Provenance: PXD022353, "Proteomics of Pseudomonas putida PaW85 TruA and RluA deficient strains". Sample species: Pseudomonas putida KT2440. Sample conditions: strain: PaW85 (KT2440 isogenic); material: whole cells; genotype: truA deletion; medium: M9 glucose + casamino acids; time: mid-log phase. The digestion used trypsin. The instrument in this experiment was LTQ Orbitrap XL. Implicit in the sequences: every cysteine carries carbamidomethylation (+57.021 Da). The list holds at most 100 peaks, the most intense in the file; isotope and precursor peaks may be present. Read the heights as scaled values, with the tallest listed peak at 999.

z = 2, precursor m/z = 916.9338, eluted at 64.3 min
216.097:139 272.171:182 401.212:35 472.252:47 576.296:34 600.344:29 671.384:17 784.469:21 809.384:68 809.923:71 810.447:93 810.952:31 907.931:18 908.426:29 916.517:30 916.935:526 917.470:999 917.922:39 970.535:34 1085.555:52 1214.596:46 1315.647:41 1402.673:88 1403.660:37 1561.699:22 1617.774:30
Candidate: SQSQSTEDADLAKAEPR, probability 99%
Formula: C73H121N23O32 | Calculated monoisotopic mass: 1831.8548 Da | Cleavages seen: 12 of 16 | Protein match: DUF2333 family protein (PP_0564, Q88QD0) | Species: Pseudomonas putida | Measured neutral mass: 1831.853 Da
Annotation: y2 +PR (272.171), y3 +E (401.212), y4 +A (472.252), y5 +K (600.344), y6 +A (671.384), y7 +L (784.469), y9 +AD (970.535), y10 +D (1085.555), y11 +E (1214.596), y12 +T (1315.647), y13 +S (1402.673), y15 +SQ (1617.774), y15++ (809.384), b2 +SQ (216.097), b15 (1561.699), p-H2O++ (907.931), p-NH3++ (908.426), p++ (916.935)